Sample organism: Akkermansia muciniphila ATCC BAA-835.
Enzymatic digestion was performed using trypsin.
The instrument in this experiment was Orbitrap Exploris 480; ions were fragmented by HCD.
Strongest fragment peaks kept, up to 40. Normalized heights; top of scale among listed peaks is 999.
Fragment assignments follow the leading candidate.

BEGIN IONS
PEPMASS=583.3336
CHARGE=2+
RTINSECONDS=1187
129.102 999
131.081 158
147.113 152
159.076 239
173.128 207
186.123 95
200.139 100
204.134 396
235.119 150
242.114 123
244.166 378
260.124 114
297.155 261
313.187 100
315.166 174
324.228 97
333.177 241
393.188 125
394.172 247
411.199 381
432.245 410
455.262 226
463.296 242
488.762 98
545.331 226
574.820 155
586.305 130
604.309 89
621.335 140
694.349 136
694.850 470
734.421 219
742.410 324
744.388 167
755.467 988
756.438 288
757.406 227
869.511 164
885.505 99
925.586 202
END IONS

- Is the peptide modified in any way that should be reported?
  Yes, it has cyclisation to pyroglutamate on the N-terminus.

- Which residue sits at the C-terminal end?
  It is lysine (K).

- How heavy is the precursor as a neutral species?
  The value is 1164.653 Da, the product of (m/z − 1.00728) and 2.

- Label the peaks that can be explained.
  147.113 [y1 +K]; 204.134 [y2 +G]; 333.177 [y3 +E]; 432.245 [y4 +V]; 545.331 [y5 +I]; 755.467 [y7 +PL]; 869.511 [y8 +N]; 297.155 [b3 +(-17.03)-QGK]; 411.199 [b4 +N]; 621.335 [b6 +PL]; 734.421 [b7 +I]; 129.102 [y1-H2O]; 186.123 [y2-H2O]; 315.166 [y3-H2O]; 393.188 [b4-H2O]; 394.172 [b4-NH3]; 604.309 [b6-NH3]; 574.820 [parent-NH3++]; 324.228 [int PLI]

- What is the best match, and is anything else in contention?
  (-17.03)-QGKNPLIVEGK
Probability: 0.99
Could also be: none in contention

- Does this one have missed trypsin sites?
  The number of missed sites is 1: after K3.